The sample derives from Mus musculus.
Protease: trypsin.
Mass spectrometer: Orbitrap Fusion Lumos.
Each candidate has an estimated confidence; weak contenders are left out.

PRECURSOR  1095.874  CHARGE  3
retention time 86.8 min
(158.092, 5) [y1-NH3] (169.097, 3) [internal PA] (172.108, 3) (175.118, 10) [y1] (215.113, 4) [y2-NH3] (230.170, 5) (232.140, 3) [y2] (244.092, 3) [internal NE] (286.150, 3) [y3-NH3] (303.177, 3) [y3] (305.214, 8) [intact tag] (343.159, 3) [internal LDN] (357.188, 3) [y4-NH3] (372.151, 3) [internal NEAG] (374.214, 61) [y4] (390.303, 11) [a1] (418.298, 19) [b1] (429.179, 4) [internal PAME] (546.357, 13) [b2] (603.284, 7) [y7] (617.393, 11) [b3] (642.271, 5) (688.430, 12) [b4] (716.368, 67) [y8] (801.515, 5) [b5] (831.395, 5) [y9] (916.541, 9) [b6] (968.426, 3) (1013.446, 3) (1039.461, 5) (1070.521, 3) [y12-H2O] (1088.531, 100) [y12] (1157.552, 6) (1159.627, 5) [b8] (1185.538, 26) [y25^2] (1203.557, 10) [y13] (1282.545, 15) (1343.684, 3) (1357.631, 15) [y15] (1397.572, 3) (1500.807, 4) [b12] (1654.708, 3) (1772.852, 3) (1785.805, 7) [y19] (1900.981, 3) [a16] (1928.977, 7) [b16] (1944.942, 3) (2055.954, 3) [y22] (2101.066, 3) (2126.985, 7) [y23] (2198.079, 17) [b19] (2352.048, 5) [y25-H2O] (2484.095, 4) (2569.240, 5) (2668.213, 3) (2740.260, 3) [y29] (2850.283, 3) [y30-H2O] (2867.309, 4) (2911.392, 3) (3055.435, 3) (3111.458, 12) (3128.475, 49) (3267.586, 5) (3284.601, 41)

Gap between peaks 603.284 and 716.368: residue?
Measured gap 113.084 versus residue mass 113.084: a match to leucine or isoleucine (L/I).

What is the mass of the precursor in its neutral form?
3284.600 Da. Working: subtract the proton mass 1.00728 from the m/z, then multiply by 3.

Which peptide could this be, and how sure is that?
1. [TMTpro]-LQAALDNEAGGRPAMEPGN[Deamidated]GSLDLGGDAAGR (confidence 0.99)

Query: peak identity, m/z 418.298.
What appears at m/z 418.298 is b1, namely the first residue (L), charge 1+.